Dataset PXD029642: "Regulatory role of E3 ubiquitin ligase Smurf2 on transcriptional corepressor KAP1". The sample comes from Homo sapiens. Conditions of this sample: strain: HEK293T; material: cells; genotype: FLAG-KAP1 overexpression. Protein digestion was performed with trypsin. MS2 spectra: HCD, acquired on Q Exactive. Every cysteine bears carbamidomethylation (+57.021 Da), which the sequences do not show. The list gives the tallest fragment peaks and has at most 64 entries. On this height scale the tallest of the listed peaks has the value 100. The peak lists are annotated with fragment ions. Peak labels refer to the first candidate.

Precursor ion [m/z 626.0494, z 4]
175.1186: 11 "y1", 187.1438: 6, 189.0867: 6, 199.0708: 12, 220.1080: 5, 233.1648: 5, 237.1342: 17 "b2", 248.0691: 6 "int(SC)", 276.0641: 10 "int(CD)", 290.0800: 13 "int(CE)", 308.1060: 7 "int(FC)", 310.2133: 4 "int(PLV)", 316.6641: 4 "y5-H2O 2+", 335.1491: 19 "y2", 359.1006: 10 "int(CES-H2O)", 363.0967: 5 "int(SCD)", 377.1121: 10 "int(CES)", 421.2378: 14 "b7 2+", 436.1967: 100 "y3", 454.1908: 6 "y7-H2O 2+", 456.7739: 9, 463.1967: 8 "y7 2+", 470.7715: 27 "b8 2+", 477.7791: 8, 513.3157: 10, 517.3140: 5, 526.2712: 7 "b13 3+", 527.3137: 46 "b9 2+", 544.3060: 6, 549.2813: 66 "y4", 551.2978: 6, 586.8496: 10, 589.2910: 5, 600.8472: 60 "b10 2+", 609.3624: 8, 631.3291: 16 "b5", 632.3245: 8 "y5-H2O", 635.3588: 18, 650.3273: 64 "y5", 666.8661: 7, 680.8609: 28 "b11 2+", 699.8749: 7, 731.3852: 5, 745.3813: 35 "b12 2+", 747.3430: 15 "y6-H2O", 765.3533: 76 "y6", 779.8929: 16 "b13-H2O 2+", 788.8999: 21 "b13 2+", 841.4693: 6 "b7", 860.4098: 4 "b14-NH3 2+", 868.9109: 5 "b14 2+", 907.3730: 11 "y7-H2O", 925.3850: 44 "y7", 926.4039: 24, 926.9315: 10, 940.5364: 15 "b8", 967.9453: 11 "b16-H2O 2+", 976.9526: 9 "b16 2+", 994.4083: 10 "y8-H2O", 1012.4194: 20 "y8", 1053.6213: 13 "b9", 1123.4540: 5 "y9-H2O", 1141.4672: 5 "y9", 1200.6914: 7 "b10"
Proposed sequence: VHKHEPLVLFCESCDTLTCR (prob. 99%)
PTMs: only the fixed ones | Theoretical neutral mass: 2500.1661 Da | Source protein: Transcription intermediary factor 1-beta (TRIM28, Q13263)